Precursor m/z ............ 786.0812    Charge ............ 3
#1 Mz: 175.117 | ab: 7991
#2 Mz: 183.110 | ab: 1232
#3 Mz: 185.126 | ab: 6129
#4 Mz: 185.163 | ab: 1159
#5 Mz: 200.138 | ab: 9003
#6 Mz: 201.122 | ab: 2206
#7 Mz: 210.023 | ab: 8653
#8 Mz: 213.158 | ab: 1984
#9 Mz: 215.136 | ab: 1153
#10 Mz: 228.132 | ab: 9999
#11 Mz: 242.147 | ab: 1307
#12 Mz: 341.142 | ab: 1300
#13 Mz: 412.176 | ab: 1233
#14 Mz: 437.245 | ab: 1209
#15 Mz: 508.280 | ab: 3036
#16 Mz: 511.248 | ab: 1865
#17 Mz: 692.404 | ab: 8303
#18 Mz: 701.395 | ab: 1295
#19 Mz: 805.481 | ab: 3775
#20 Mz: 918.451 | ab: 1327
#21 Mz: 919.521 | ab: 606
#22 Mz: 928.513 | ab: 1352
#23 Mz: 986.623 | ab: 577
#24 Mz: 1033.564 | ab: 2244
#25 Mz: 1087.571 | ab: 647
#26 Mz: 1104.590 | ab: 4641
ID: NLGFFSTADSLVANNLALAVYR
Reliability: very likely
Also possible: none
Modifications: none
Chemical formula: C107H166N28O32
Calculated monoisotopic mass: 2355.2223 Da
Precursor error: -0.2 ppm
Matched intensity: 76%
Cleavages seen: 9 of 21
From protein: Ribonucleoside-diphosphate reductase subunit beta (nrdB, Q88NN0)
Location: 149-170
Species: Pseudomonas putida
Peak assignments: 228.13 = b2 | 200.14 = a2 | 692.40 = y6 | 175.12 = y1 | 185.13 = int. LA | 1104.59 = y10 | 805.48 = y7 | 508.28 = y4 | 1033.56 = y9 | 201.12 = int. SL | 213.16 = int. LV | 183.11 = int. SL-H2O | 437.25 = y3 | 185.16 = int. LV-CO | 1087.57 = y10-NH3 | 919.52 = y8

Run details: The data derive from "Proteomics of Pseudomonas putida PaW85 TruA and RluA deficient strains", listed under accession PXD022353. Biological source: Pseudomonas putida KT2440. Conditions of this sample: strain: PaW85 (KT2440 isogenic); material: whole cells; genotype: rluA deletion; medium: M9 glucose + casamino acids; time: mid-log phase. Digestion of the proteins employed trypsin. Instrument for these spectra: LTQ Orbitrap XL.